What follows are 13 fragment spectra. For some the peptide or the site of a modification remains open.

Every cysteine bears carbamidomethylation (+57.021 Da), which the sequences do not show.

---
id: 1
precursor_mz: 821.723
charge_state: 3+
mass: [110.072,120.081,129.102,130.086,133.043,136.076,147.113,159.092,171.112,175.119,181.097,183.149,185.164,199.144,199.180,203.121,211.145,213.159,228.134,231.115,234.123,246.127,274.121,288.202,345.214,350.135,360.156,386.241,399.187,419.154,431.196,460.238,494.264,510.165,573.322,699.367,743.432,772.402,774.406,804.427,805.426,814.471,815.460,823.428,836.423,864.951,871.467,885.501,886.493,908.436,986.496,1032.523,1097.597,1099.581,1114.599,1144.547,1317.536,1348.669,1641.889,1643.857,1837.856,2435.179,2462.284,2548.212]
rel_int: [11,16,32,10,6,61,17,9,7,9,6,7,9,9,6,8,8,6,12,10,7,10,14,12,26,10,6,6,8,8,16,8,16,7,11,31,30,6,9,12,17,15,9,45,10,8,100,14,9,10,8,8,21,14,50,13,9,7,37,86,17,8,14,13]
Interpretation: FGYNAATGQYEDLM[+15.9949]AAGIIDPTK as its M+1 isotope (prob. 0.90)
Molecular formula: C109H164N26O37S; Intensity explained: 25%
Peak identities: 120.081 = imm(F) | 129.102 = y1-H2O+ | 130.086 = y1-NH3+ | 136.076 = imm(Y) | 147.113 = y1+ | 345.214 = y3+ | 460.238 = y4+ | 573.322 = y5+ | 743.432 = y7+ | 814.471 = y8+ | 885.501 = y9+ | 1032.523 = y10+ | 1317.536 = b12+

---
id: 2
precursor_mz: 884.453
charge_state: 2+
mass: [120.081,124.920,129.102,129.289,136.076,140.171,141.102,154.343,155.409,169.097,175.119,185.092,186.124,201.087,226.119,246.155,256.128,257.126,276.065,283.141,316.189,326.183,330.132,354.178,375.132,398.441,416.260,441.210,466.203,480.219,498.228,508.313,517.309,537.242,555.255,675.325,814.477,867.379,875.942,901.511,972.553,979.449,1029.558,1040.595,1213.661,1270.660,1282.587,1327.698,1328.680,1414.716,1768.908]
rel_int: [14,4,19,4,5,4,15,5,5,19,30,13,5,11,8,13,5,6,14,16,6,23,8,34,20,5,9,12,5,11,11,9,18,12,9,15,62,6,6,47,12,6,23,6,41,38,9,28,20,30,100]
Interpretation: PAGGASGGPSGASPSLTGLAR (prob. 0.99)
Molecular formula: C73H122N24O27; Intensity explained: 65%
Peak identities: 141.102 = a2+ | 169.097 = b2+ | 175.119 = y1+ | 185.092 = internal PS | 226.119 = b3+ | 246.155 = y2+ | 256.128 = internal ASP | 257.126 = internal AGGA | 283.141 = b4+ | 326.183 = a5+ | 354.178 = b5+ | 416.260 = y4+ | 441.210 = b6+ | 480.219 = b7-H2O+ | 498.228 = b7+ | 517.309 = y5+ | 537.242 = b8-H2O+ | 555.255 = b8+ | 814.477 = y8+ | 867.379 = b12+ | 875.942 = p-NH3++ | 901.511 = y9+ | 972.553 = y10+ | 1029.558 = y11+ | 1213.661 = y13+ | 1270.660 = y14+ | 1327.698 = y15+ | 1414.716 = y16+

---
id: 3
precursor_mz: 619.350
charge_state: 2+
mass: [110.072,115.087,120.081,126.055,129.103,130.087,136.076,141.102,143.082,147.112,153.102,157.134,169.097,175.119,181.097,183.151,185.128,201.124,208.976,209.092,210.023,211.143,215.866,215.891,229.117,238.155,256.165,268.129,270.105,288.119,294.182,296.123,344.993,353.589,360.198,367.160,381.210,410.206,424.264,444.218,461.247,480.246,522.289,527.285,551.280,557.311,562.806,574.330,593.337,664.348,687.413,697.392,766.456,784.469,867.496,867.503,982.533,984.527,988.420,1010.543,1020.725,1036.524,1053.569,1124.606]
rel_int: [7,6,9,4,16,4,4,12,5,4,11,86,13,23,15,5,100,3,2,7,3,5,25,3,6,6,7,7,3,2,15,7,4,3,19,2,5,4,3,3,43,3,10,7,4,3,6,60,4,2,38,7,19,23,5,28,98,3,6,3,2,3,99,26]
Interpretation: LAADT[-18.0106]PLLTGQR (prob. 0.85) or anything else (prob. 0.15)
Molecular formula: C54H92N16O17; Intensity explained: 79%
Peak identities: 115.087 = internal AA-CO | 143.082 = internal AA | 153.102 = internal T[-18.0106]P-CO | 157.134 = a2+ | 175.119 = y1+ | 181.097 = internal T[-18.0106]P | 183.151 = internal PL-CO | 185.128 = b2+ | 211.143 = internal PL | 238.155 = b3-H2O+ | 256.165 = b3+ | 294.182 = internal T[-18.0106]PL | 296.123 = internal DT[-18.0106]P | 360.198 = y3+ | 367.160 = internal ADT[-18.0106]P | 444.218 = y4-NH3+ | 461.247 = y4+ | 527.285 = y10++ | 551.280 = b6+ | 562.806 = y11++ | 574.330 = y5+ | 687.413 = y6+ | 766.456 = y7-H2O+ | 784.469 = y7+ | 867.503 = y8+ | 982.533 = y9+ | 1053.569 = y10+ | 1124.606 = y11+

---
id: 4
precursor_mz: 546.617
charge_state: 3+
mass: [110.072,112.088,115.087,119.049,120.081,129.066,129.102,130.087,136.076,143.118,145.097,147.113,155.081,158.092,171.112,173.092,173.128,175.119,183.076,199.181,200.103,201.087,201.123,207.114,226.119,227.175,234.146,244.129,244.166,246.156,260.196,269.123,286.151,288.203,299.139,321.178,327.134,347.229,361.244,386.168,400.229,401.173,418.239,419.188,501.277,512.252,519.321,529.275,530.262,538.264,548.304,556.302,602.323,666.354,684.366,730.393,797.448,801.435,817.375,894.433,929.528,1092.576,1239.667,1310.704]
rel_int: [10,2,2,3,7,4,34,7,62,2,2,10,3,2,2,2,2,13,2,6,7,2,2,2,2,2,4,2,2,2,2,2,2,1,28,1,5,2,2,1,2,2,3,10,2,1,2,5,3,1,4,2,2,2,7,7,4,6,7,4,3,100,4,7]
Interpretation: YYAGAADKIHGETLK as its M+1 isotope (prob. 0.98)
Molecular formula: C74H113N19O23; Intensity explained: 43%
Peak identities: 110.072 = imm(H) | 129.102 = y1-H2O+ | 130.087 = y1-NH3+ | 136.076 = imm(Y) | 147.113 = y1+ | 200.103 = internal AGA | 260.196 = y2+ | 299.139 = a2+ | 327.134 = b2+ | 361.244 = y3+ | 666.354 = y6-H2O+ | 684.366 = y6+ | 797.448 = y7+ | 1239.667 = y12+ | 1310.704 = y13+

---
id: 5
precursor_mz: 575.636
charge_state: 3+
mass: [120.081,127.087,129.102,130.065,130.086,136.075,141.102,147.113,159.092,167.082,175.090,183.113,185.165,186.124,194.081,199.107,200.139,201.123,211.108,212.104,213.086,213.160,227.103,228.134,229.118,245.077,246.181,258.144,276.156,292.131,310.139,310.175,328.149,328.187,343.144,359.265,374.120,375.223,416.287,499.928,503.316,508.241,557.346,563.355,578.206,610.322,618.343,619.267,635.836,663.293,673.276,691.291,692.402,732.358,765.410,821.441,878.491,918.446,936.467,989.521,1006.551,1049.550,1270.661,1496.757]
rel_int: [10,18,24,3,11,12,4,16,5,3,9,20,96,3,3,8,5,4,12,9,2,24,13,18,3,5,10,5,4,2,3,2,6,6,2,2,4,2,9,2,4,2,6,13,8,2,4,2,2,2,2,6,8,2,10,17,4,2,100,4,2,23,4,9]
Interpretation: LNPETYQLFDKVEK as its M+1 isotope (prob. 0.99)
Molecular formula: C79H122N18O25; Intensity explained: 28%
Peak identities: 120.081 = imm(F) | 129.102 = y1-H2O+ | 130.086 = y1-NH3+ | 136.075 = imm(Y) | 147.113 = y1+ | 200.139 = a2+ | 211.108 = b2-NH3+ | 228.134 = b2+ | 258.144 = y2-H2O+ | 276.156 = y2+ | 310.139 = internal PET-H2O | 328.149 = internal PET | 375.223 = y3+ | 503.316 = y4+ | 618.343 = y5+ | 619.267 = internal PETYQ | 635.836 = y10++ | 732.358 = internal PETYQL | 765.410 = y6+ | 878.491 = y7+ | 989.521 = y8-NH3+ | 1006.551 = y8+ | 1270.661 = y10+ | 1496.757 = y12+

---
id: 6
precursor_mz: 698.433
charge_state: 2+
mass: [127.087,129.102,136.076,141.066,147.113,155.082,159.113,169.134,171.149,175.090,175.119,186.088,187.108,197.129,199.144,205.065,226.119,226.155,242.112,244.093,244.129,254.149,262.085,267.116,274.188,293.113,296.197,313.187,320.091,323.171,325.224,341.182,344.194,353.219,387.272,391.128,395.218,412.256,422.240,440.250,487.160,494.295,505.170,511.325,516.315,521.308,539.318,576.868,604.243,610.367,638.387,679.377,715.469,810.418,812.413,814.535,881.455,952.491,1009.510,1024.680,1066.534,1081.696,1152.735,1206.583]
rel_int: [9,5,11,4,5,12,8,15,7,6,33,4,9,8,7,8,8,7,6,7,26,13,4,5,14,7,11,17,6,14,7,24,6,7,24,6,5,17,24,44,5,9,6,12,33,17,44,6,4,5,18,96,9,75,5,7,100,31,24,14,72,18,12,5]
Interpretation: SGVAGPLVILDKVK (prob. 0.85) or anything else (prob. 0.15)
Molecular formula: C64H114N16O18; Intensity explained: 10%
Peak identities: 129.102 = y1-H2O+ | 147.113 = y1+ | 226.119 = b3-H2O+ | 244.129 = b3+ | 576.868 = y11++ | 715.469 = y6+ | 814.535 = y7+ | 1024.680 = y9+ | 1081.696 = y10+ | 1152.735 = y11+

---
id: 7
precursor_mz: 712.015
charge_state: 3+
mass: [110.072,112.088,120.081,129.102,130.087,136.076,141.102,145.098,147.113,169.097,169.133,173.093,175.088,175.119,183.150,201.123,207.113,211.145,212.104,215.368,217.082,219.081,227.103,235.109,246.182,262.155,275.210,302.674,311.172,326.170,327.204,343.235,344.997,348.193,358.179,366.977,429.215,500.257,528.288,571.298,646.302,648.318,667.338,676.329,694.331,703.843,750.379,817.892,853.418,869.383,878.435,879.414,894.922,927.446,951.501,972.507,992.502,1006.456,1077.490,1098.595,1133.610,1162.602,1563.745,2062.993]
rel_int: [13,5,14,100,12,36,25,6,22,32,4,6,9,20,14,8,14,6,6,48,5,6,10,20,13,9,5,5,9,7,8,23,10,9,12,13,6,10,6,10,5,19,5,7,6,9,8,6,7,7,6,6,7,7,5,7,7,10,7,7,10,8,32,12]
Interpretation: APLM[+15.9949]AAPDW[+31.9898]EEKEMALRK (prob. 0.35) or anything else (prob. 0.65)
Peak identities: 112.088 = imm(R-NH3) | 129.102 = y1-H2O+ | 130.087 = y1-NH3+ | 141.102 = a2+ | 147.113 = y1+ | 169.097 = b2+ | 358.179 = internal PLM[+15.9949] | 429.215 = b4+ | 500.257 = b5+ | 571.298 = b6+ | 667.338 = y10-H2O++ | 676.329 = y10++ | 817.892 = y13++ | 853.418 = y14++ | 1133.610 = y9+ | 1563.745 = y12+ | 2062.993 = y17+

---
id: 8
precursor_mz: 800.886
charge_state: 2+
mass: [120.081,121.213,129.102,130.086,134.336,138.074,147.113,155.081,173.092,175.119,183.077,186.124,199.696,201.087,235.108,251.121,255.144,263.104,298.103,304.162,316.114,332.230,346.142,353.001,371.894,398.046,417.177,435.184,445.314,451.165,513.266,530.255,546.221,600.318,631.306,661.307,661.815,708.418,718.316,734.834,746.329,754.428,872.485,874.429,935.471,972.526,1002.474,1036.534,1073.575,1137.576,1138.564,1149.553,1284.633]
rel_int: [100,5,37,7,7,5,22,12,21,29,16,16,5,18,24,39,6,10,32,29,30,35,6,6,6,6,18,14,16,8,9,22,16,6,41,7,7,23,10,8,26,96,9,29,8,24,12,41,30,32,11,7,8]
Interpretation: EADFTTDDM[+15.9949]ILGKK as its M+1 isotope (prob. 0.99)
Molecular formula: C68H110N16O26S; Intensity explained: 42%
Peak identities: 120.081 = imm(F) | 129.102 = y1-H2O+ | 130.086 = y1-NH3+ | 147.113 = y1+ | 173.092 = a2+ | 183.077 = b2-H2O+ | 201.087 = b2+ | 298.103 = b3-H2O+ | 316.114 = b3+ | 332.230 = y3+ | 435.184 = internal ADFT | 445.314 = y4+ | 546.221 = b5-H2O+ | 718.316 = b13-H2O++ | 1036.534 = y9+ | 1137.576 = y10+

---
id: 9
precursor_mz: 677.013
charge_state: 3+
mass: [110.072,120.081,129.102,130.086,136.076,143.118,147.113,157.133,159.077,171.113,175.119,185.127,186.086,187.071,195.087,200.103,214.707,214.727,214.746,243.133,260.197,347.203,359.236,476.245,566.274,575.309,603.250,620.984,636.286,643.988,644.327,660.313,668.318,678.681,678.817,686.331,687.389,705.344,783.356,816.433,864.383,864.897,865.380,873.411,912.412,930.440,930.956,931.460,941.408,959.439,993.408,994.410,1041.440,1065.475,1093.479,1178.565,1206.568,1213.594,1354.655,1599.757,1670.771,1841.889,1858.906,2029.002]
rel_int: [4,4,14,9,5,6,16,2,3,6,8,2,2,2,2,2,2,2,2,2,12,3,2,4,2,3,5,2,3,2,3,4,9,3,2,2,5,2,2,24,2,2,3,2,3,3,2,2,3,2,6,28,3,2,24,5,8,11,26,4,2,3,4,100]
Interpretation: VALEACVQARN[+0.9840]EGRDLAR (prob. 0.85) or anything else (prob. 0.15)
Molecular formula: C82H141N29O29S; Intensity explained: 19%
Peak identities: 143.118 = a2+ | 171.113 = b2+ | 175.119 = y1+ | 359.236 = y3+ | 643.988 = y17+++ | 644.327 = y17+++ M+1 | 687.389 = y6+ | 816.433 = y7+ | 864.897 = y15-NH3++ | 873.411 = y15++ | 931.460 = y8+ | 1213.594 = b11+ | 1599.757 = y14-NH3+ | 1670.771 = b15+ | 1841.889 = y16-NH3+ | 1858.906 = y16+

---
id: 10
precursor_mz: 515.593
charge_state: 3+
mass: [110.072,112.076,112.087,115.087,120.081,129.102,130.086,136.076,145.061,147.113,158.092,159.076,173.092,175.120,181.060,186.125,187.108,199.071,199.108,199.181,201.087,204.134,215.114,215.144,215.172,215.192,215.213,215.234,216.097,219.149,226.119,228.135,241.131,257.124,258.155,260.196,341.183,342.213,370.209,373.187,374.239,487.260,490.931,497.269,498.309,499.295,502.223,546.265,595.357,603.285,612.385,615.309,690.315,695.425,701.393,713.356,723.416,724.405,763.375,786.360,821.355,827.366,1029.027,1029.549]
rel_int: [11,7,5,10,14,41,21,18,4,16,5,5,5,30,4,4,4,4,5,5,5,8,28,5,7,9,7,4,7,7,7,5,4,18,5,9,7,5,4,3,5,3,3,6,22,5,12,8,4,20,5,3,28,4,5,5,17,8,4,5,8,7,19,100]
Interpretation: IRVEPQMSGGGQER as its M+1 isotope (prob. 0.99)
Molecular formula: C62H106N22O22S; Intensity explained: 22%
Peak identities: 112.087 = imm(R-NH3) | 158.092 = y1-NH3+ | 175.120 = y1+ | 498.309 = b4+ | 546.265 = y5+ | 595.357 = b5+ | 603.285 = y6+ | 690.315 = y7+ | 695.425 = a6+ | 723.416 = b6+ | 821.355 = y8+

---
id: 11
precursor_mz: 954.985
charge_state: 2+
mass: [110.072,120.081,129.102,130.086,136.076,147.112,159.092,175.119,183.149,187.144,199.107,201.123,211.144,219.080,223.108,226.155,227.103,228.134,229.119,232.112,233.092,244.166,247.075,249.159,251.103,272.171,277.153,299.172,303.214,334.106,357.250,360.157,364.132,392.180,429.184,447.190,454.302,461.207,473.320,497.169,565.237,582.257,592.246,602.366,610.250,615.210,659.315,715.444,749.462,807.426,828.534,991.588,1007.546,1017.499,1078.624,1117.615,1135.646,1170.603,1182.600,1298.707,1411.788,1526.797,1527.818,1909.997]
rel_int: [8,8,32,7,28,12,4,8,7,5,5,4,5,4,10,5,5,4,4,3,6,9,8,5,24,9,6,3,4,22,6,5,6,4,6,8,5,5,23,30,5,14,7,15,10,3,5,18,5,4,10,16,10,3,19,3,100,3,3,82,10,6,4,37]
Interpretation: YSMDLYGSYIIEGLRK as its M+1 isotope (prob. 0.99)
Molecular formula: C87H134N20O26S; Intensity explained: 75%
Peak identities: 129.102 = y1-H2O+ | 130.086 = y1-NH3+ | 136.076 = imm(Y) | 147.112 = y1+ | 201.123 = internal DL-CO | 219.080 = internal SM | 223.108 = a2+ | 229.119 = internal DL | 233.092 = b2-H2O+ | 247.075 = internal MD | 249.159 = internal LY-CO | 251.103 = b2+ | 277.153 = internal LY | 303.214 = y2+ | 334.106 = internal SMD | 360.157 = internal MDL | 364.132 = b3-H2O+ | 392.180 = internal DLY | 447.190 = internal SMDL | 473.320 = y4+ | 497.169 = b4+ | 582.257 = a5+ | 592.246 = b5-H2O+ | 602.366 = y5+ | 610.250 = b5+ | 715.444 = y6+ | 828.534 = y7+ | 991.588 = y8+ | 1078.624 = y9+ | 1117.615 = y10-H2O+ | 1135.646 = y10+ | 1298.707 = y11+ | 1411.788 = y12+ | 1526.797 = y13+

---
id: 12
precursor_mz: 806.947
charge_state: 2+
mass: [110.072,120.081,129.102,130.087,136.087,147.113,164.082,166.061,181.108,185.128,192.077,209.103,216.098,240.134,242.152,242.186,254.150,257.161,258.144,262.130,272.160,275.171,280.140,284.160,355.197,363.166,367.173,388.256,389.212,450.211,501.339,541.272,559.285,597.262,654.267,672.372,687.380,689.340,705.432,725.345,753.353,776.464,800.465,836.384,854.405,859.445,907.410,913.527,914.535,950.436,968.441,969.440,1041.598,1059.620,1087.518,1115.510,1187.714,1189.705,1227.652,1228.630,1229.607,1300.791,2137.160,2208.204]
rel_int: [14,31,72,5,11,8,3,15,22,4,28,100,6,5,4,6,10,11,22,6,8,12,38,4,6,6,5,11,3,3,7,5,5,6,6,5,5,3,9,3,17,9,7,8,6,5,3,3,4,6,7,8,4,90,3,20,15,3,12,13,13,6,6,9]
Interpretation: ALSLPTGLGIVCASPR as its M+1 isotope (prob. 0.45) or anything else (prob. 0.55)
Peak identities: 185.128 = b2+ | 254.150 = b3-H2O+ | 272.160 = b3+ | 689.340 = y6+ | 859.445 = y8+ | 1227.652 = y12+

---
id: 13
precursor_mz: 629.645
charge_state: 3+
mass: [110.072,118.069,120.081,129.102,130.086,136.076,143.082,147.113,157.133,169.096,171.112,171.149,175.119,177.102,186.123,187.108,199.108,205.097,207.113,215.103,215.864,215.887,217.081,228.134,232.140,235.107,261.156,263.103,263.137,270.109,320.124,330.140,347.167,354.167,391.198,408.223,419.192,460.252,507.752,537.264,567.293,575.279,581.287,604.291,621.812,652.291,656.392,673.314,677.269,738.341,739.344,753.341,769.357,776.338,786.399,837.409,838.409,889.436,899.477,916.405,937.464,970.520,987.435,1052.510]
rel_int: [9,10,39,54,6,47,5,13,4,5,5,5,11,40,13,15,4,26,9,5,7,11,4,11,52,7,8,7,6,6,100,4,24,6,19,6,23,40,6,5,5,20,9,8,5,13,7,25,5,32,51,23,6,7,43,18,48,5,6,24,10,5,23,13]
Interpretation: KQSAEELLAYTDEFNK as its M+1 isotope (prob. 0.99)
Molecular formula: C83H128N20O30; Intensity explained: 34%
Peak identities: 120.081 = b2-H2O++ | 129.102 = y1-H2O+ | 130.086 = y1-NH3+ | 136.076 = imm(Y) | 147.113 = y1+ | 261.156 = y2+ | 391.198 = y3-NH3+ | 408.223 = y3+ | 537.264 = y4+ | 567.293 = b10++ | 652.291 = y5+ | 673.314 = b6+ | 753.341 = y6+ | 786.399 = b7+ | 899.477 = b8+ | 916.405 = y7+ | 970.520 = b9+ | 987.435 = y8+

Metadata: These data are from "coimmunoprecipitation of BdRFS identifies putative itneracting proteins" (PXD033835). This one is from Brachypodium distachyon. Enzyme: trypsin. Spectra were acquired on Q Exactive HF. Processing: isotope clusters collapsed and converted to charge 1; other peaks left as measured.